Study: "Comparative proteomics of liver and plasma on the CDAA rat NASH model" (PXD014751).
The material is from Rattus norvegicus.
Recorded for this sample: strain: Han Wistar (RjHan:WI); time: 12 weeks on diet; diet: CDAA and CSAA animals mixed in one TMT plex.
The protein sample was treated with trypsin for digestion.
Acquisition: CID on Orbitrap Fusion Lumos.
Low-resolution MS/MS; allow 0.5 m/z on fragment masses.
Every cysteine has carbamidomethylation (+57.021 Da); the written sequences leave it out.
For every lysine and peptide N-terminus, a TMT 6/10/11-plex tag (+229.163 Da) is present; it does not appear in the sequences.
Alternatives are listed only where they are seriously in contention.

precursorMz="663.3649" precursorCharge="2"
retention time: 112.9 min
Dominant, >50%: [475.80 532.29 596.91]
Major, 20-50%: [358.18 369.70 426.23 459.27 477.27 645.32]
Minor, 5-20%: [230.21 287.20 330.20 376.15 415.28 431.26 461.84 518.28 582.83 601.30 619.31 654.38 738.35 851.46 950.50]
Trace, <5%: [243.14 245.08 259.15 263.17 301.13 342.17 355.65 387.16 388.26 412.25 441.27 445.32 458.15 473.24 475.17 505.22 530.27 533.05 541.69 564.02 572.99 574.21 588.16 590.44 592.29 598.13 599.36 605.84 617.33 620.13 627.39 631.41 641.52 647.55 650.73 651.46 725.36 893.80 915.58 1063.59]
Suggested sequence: AQTAHIVLED
ID confidence: near certain
Molecular formula: C55[13C]4H97N14[15N]O19
Calculated mass: 1324.7190 Da
Precursor error: -2.8 ppm
Matched intensity: 64%
Taxon: Rattus norvegicus
Precursor neutral mass: 1324.715 Da
Interpreted peaks:
y2-H2O	245.08
y3-H2O	358.18
b5(2+)	369.70
y3	376.15
b2-NH3	412.25
b6(2+)	426.23
y4	475.17
b7(2+)	475.80
b8(2+)	532.29
b9(2+)	596.91
b4	601.30
precursor-H2O(2+)	654.38
y6	725.36
b5	738.35
b6	851.46
b7	950.50
b8	1063.59